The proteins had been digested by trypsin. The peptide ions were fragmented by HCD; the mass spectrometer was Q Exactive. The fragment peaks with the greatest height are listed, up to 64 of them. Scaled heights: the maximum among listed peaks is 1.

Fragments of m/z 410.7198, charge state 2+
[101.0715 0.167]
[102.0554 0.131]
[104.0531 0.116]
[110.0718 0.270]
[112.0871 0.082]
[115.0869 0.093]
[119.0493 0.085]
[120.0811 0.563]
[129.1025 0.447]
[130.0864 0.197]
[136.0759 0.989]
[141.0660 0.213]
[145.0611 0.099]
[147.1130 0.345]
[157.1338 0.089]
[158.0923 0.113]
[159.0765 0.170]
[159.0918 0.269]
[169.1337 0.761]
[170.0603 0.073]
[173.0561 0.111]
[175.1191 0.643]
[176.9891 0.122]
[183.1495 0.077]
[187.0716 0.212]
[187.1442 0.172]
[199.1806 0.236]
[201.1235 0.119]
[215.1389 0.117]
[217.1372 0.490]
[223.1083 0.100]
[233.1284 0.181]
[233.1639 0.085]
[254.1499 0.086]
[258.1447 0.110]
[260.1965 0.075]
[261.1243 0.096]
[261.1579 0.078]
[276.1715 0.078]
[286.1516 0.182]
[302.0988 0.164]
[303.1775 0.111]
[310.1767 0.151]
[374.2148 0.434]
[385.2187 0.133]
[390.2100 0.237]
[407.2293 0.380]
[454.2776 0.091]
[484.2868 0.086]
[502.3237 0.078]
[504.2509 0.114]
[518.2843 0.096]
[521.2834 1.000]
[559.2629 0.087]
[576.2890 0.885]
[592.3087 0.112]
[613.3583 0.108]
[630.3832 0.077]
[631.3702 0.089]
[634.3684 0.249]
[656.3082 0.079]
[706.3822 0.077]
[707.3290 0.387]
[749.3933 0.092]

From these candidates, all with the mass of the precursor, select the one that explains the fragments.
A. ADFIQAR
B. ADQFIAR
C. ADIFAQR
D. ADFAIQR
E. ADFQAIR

Answer: C
Matched b and y ion counts: 5 for A, 4 for B, 7 for C, 5 for D and 4 for E.

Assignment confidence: 99%
Peak annotations: 175.1191 = y1 +R | 303.1775 = y2 +Q | 374.2148 = y3 +A | 521.2834 = y4 +F | 634.3684 = y5 +I | 749.3933 = y6 +D | 187.0716 = b2 +AD | 158.0923 = y1-17 | 286.1516 = y2-17 | 159.0765 = a2 | 101.0715 = immonium Q | 112.0871 = immonium R-17 | 120.0811 = immonium F